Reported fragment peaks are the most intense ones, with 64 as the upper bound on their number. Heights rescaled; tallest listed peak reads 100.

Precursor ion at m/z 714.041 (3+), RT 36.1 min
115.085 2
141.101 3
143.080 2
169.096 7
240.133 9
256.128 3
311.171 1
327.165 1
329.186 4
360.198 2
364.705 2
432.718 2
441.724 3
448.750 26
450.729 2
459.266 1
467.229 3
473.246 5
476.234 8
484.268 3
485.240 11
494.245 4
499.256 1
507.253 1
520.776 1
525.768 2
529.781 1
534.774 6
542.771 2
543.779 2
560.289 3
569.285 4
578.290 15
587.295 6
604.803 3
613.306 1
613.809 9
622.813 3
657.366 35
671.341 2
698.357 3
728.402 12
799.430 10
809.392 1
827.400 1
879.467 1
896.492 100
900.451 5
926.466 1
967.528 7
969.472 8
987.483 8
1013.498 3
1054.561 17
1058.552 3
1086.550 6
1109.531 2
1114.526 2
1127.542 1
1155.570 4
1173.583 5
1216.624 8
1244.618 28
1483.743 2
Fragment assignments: y4 at 360.20 | y5 +V at 459.27 | y7 +PT at 657.37 | y7^2+ at 329.19 | y8 +A at 728.40 | y8^2+ at 364.71 | y10 +PA at 896.49 | y10^2+ at 448.75 | y11 +A at 967.53 | y11^2+ at 484.27 | y12 +S at 1054.56 | b2 +AA at 143.08 | b5 +SSR at 473.25 | b8 +PGA at 698.36 | b10 +TT at 900.45 | b10^2+ at 450.73 | b11 +S at 987.48 | b11^2+ at 494.25 | b12 +V at 1086.55 | b12^2+ at 543.78 | b13 +S at 1173.58 | b13^2+ at 587.30 | b14 +A at 1244.62 | b14^2+ at 622.81 | b15^2+ +P at 671.34 | b17 +AA at 1483.74 | y10-NH3 at 879.47 | b10-H2O^2+ at 441.72 | b11-H2O at 969.47 | b11-H2O^2+ at 485.24 | b12-H2O^2+ at 534.77 | b13-H2O at 1155.57 | b13-H2O^2+ at 578.29 | b14-H2O^2+ at 613.81 | a2 at 115.09 | a12 at 1058.55 | a14 at 1216.62 | int AP-CO at 141.10 | int AP at 169.10 | int APA at 240.13 | int SAP at 256.13 | int APAA at 311.17 | int PGAT at 327.17
Putative IDs:
#1 AASSRPGATTSVSAPAAPTVGAGR	firm, 98%
PTMs: none | Chemical formula: C88H150N30O32 | Intensity explained: 88% | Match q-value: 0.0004 | Precursor neutral mass: 2139.101 Da

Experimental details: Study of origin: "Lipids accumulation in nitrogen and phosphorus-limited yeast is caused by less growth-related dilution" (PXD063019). Organisms in this study: Yarrowia lipolytica and Rhodotorula toruloides. Experimental condition: strain: IFO0880; material: cells; method: label-free data-dependent acquisition, Orbitrap Fusion Lumos. Proteolysis was carried out with trypsin. Ion dissociation was performed by HCD.